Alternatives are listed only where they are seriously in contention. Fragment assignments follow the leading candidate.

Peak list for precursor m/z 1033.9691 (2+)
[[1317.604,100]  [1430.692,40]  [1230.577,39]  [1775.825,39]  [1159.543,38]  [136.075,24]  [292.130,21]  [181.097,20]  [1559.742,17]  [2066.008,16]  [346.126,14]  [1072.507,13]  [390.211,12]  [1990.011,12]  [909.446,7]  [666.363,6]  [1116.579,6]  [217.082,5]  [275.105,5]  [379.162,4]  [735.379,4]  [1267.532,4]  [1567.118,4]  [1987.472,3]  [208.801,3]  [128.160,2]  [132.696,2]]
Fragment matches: 136.075 = imm Y | 217.082 = internal SE | 275.105 = b2-NH3 | 292.130 = b2 | 346.126 = internal SEE | 379.162 = b3 | 390.211 = y3 | 666.363 = y5 | 909.446 = y7 | 1072.507 = y8 | 1159.543 = y9 | 1230.577 = y10 | 1317.604 = y11 | 1430.692 = y12 | 1559.742 = y13 | 1775.825 = y15
Putative peptide: YQSEEISASYNEYISQR [confident, 99%]
Elemental formula: C89H131N23O34
Intensity explained: 84%
Organism: Trichoplusia ni

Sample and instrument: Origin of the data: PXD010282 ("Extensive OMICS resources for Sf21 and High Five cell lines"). The study covers Spodoptera frugiperda and Trichoplusia ni. Sample conditions: strain: High Five; material: cells; extract: tryptic peptides, high pH reversed-phase prefractionated; method: MaxQuant Andromeda peak list, HCD FTMS. The digestion used trypsin. Fragments with a clear isotope pattern were recalculated as singly charged ions.